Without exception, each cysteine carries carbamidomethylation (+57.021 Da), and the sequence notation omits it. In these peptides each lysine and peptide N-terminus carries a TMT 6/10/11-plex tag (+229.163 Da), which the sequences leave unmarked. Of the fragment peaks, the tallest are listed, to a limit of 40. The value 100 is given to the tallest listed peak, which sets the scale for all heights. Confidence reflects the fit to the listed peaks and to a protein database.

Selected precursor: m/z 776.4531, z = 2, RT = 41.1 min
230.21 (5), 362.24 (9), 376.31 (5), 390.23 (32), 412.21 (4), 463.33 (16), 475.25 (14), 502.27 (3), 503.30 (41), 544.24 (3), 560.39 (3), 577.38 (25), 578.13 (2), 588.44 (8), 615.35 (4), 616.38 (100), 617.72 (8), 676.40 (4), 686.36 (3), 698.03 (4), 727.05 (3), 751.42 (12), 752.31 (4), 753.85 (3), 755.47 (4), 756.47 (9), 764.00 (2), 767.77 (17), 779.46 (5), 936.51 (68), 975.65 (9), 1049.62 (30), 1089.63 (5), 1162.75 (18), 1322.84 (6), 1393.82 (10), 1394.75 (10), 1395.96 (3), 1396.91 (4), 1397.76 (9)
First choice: CIIYPVNSK (confident)
Modified residues: only the fixed ones
Molecular formula: C65[13C]8H120N14[15N]2O18S
Calculated monoisotopic mass: 1550.8896 Da
Precursor mass error: +1.3 ppm
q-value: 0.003
Measured neutral mass: 1550.892 Da
Labelled peaks:
376.31,y1
463.33,y2
577.38,y3
676.40,y4
936.51,y6
1049.62,y7
1162.75,y8
390.23,b1
503.30,b2
616.38,b3
779.46,b4
975.65,b6
1089.63,b7
560.39,y3-NH3
755.47,y5-H2O
756.47,y5-NH3
362.24,a1
475.25,a2
588.44,a3
751.42,a4
767.77,prec-H2O(2+)

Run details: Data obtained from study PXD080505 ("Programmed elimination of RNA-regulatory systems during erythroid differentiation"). Organisms in this study: Homo sapiens and Mus musculus. Sample conditions: material: sorted blood reticulocytes; method: TMT multiplexed, SPS-MS3 with FAIMS; fraction: BPRP fraction 04. Digestion of the proteins employed trypsin. Fragmentation mode: CID. Fragment masses are of low resolution, good to about 0.5 m/z.